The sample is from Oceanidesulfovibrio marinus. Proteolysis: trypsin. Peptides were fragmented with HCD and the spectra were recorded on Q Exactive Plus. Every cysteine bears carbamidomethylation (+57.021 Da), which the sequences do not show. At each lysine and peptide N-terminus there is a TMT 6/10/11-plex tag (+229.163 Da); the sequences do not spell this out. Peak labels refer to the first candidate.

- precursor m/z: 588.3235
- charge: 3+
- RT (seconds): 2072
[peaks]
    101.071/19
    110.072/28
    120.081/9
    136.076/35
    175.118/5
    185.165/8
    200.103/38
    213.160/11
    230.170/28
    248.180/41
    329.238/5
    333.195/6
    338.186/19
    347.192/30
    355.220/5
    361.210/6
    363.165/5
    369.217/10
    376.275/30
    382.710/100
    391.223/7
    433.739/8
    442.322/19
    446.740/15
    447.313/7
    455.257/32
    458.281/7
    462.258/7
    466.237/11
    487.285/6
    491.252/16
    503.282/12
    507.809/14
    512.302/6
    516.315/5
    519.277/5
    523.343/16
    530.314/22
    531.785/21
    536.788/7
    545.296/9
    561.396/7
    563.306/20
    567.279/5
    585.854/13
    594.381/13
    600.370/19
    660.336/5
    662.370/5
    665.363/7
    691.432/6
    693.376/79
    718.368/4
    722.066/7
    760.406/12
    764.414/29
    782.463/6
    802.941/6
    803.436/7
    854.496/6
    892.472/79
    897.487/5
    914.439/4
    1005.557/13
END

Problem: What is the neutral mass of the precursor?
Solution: Evaluating 3 × (m/z − 1.00728) gives 1761.949 Da.

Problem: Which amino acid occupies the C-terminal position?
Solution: That is lysine (K).

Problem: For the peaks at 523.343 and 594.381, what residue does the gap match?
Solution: Subtraction gives 71.038, which matches the residue mass of alanine (A) (71.037).

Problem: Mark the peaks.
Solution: 110.072 immonium H; 120.081 immonium F; 230.170 whole tag; 369.217 b4^2+; 376.275 y1; 433.739 b5^2+; 487.285 b2; 491.252 b6^2+; 523.343 y2; 594.381 y3; 600.370 b3; 782.463 y5; 897.487 y6

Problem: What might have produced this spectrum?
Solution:
  WALHEDSTAFK: very high